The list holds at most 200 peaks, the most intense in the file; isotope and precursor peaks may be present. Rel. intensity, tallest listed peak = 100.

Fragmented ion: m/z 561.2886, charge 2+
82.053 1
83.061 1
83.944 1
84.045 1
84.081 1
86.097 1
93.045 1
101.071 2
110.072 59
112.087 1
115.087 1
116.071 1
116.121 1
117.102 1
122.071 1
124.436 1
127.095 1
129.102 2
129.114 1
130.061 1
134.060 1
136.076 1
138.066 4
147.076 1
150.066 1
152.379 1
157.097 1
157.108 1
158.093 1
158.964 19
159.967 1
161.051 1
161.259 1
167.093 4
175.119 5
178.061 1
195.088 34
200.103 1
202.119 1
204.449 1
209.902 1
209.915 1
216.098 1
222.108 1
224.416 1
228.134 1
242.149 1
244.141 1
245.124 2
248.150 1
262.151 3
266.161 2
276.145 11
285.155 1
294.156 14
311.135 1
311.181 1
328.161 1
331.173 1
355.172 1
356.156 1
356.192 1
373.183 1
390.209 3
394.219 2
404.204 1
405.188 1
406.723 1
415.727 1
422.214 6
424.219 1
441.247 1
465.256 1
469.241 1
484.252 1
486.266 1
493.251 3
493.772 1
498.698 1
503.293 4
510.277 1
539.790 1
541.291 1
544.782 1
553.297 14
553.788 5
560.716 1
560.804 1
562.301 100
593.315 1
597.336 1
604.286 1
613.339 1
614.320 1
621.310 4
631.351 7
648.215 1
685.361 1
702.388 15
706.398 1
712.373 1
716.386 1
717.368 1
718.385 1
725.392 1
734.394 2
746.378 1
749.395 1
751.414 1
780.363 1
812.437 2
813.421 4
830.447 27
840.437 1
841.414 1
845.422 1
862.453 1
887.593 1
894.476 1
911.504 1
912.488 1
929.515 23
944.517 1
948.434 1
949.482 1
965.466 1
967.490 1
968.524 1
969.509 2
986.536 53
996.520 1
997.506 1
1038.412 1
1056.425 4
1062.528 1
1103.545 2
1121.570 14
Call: GVGNVGYVNSR (0.90)
Calculated mass: 1120.5625 Da
Share of listed intensity explained: 7%
Backbone bonds with an ion: 6 of 10
Protein match: glutamine--fructose-6-phosphate transaminase (isomerizing) (glmS, A0A2K5APB5)
Protein positions: 51-61
Protein's organism: Candidatus Nitrosocaldus
Fragment ions: y1 (175.119), y2 (262.151), y9 (965.466), b2 (157.097), b4 (328.161), b6 (484.252), b8 (746.378), y1-H2O (157.108), y1-NH3 (158.093), y2-H2O (244.141), y2-NH3 (245.124), y5-NH3 (621.310), b4-NH3 (311.135), a2 (129.102), a8 (718.385), p (1121.570), immonium R-NH3 (112.087), immonium R (129.114), immonium Y (136.076)

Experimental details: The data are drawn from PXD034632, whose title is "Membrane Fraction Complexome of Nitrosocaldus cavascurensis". This one is from Candidatus Nitrosocaldus cavascurensis. Recorded for this sample: material: cell membrane fraction; medium: freshwater medium with 1 mM ammonium chloride and 1 mM pyruvate; setting: bioreactor batch culture at 68 °C, pH 7.0; extract: n-dodecyl-beta-D-maltoside solubilized membrane proteins, blue-native PAGE gel bands. Proteins were subjected to digestion with trypsin. Data were collected on Q Exactive HF. Peaks come from MaxQuant's processed lists, in which most multiply charged fragments are given as 1+.